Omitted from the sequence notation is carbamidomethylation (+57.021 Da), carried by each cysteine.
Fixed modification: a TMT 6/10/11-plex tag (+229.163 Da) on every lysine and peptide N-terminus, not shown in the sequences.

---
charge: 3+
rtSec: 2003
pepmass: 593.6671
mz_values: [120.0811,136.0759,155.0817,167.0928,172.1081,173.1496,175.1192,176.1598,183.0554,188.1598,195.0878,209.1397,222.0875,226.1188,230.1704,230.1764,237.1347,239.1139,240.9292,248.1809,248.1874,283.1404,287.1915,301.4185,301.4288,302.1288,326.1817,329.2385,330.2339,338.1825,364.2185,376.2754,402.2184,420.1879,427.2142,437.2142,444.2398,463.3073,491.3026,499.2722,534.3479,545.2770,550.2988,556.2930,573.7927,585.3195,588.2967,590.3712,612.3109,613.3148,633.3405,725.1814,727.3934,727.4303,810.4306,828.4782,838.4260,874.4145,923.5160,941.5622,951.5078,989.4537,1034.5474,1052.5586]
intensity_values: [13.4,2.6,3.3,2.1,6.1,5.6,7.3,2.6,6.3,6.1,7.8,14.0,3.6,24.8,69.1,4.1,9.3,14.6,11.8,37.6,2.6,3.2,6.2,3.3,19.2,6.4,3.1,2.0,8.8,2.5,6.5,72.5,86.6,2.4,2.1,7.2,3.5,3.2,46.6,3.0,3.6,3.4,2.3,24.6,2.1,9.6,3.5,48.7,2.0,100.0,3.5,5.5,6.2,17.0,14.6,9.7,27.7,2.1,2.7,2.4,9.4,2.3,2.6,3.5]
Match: GDPGGPQLTHVDK
Match confidence: high
Other contenders: n/a
Calculated monoisotopic mass: 1777.9728 Da
Bond coverage: 11 of 12
From protein: Disintegrin and metalloproteinase domain-containing protein 22 (Adam22, Q9R1V6)
Residues whose order the peaks leave open: P6-Q7
Ion assignments: {"internal PG": 155.0817, "internal HV-CO": 209.1397, "internal PQ": 226.1188, "cleaved tag": 230.1704, "internal HV": 237.1347, "internal TH": 239.1139, "internal GPQ": 283.1404, "b1": 287.1915, "internal THV": 338.1825, "y4(2+)": 364.2185, "y1": 376.2754, "b2": 402.2184, "internal PGGPQ": 437.2142, "y2": 491.3026, "b3": 499.2722, "internal PGGPQL": 550.2988, "b4": 556.2930, "a5": 585.3195, "y3": 590.3712, "b5": 613.3148, "y4": 727.4303, "a7": 810.4306, "y5": 828.4782, "b7": 838.4260, "a8": 923.5160, "y6": 941.5622, "b8": 951.5078, "b9-H2O": 1034.5474, "b9": 1052.5586}

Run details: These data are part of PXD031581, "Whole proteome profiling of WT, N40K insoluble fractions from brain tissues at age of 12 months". Derived from Mus musculus. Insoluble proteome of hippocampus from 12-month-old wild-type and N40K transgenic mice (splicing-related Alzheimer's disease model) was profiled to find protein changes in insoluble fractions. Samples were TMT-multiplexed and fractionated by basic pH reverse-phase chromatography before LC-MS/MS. Conditions of this sample: run type: fraction series; material: hippocampus; time: 12 months of age; extract: RIPA-insoluble fraction (8 M urea, 2% SDS); tmt mix: wild type and N40K transgenic; fraction: 34. Digested with trypsin. Recorded with HCD fragmentation (instrument: Q Exactive HF).